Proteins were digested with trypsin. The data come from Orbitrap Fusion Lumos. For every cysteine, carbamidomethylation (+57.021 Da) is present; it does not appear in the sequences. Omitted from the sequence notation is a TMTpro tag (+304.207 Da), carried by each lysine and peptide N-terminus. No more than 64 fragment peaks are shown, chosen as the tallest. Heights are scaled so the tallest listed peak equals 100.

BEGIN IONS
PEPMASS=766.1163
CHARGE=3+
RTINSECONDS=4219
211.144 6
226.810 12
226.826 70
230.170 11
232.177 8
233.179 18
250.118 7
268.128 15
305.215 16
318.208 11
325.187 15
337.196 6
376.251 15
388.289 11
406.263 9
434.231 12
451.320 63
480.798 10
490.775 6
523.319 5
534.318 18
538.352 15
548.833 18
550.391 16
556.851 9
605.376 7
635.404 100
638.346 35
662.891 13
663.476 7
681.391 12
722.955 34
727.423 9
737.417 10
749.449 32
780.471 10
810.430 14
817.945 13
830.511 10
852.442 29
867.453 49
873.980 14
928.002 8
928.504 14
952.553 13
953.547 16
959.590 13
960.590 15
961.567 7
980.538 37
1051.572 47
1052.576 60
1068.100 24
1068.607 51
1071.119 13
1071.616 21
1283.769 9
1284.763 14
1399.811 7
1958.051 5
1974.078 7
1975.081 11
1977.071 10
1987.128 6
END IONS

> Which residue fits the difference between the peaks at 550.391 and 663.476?
Gap of 113.085 observed, consistent with residue mass 113.084 for leucine or isoleucine (L/I).

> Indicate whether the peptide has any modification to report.
Yes, the following: deamidation on N5.

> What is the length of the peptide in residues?
Number of residues: 12.

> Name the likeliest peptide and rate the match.
AFDVN[Deamidated]GKEYIVK
Conf.: 0.99

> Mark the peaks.
451.320: y1 | 550.391: y2 | 663.476: y3 | 722.955: y7++ | 780.471: y8++ | 376.251: b1 | 523.319: b2 | 638.346: b3 | 737.417: b4 | 852.442: b5 | 873.980: b10++ | 305.215: whole tag

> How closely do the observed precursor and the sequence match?
The error is -1.1 ppm, given a calculated m/z of 766.1171.